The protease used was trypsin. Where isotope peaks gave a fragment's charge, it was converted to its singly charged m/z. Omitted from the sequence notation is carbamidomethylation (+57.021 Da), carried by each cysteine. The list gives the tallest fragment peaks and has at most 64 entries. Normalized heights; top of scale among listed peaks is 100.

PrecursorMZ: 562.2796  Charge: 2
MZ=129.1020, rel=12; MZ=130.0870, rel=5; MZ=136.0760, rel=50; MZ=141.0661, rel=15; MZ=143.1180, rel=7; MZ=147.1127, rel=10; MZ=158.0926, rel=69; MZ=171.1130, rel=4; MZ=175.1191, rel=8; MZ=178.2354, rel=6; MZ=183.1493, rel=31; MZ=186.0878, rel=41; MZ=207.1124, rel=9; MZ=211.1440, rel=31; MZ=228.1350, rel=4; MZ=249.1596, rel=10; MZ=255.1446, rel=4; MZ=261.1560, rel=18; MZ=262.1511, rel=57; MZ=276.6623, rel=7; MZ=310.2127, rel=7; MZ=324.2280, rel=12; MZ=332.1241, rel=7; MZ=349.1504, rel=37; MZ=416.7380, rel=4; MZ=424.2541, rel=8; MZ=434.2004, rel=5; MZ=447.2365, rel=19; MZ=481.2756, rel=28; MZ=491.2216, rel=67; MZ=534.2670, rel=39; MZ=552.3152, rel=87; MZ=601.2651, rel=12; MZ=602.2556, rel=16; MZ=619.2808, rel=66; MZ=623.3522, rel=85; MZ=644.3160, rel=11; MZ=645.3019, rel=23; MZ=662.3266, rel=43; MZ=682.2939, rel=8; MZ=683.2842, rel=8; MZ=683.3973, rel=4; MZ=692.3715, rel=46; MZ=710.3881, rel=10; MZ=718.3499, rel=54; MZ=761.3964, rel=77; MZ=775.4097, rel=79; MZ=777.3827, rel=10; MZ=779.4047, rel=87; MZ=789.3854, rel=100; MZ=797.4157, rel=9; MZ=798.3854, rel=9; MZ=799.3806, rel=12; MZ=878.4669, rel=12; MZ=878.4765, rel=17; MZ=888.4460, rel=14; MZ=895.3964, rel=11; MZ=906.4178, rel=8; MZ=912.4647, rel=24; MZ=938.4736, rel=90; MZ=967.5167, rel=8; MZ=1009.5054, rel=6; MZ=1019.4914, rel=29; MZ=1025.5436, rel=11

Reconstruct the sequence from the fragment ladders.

At charge 2+, a precursor m/z of 562.2796 gives a neutral mass of 1122.545 Da.

The y-ion series, read from the C-terminus, with a start of 19.018 (water plus a proton):
y1 147.1127: +128.0949 = K
y2 261.1560: +114.0433 = N
y3 447.2365: +186.0805 = W
y4 534.2670: +87.0305 = S
y5 662.3266: +128.0596 = Q
y6 775.4097: +113.0831 = L/I
y7 938.4736: +163.0639 = Y
y8 1009.5054: +71.0318 = A
From: last y ion; to: whole peptide (MH+); difference: 114.05 = N

b series (read from the N-terminus; start 1.007, a proton):
b2 186.0878: +185.0805 = a gap (could be A + N, or G + Q, in either order)
b3 349.1504: +163.0626 = Y

Match: NAYLQSWNK, calculated mass 1122.546 Da. The masses do not tell L from I, so that choice is not read from the ladders.

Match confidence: almost certain, 99%
Fragment ions: 129.1020 [y1-H2O], 130.0870 [y1-NH3], 136.0760 [imm. Y], 147.1127 [y1], 158.0926 [a2], 186.0878 [b2], 261.1560 [y2], 332.1241 [b3-NH3], 349.1504 [b3], 447.2365 [y3], 534.2670 [y4], 644.3160 [y5-H2O], 645.3019 [y5-NH3], 662.3266 [y5], 775.4097 [y6], 938.4736 [y7], 1009.5054 [y8]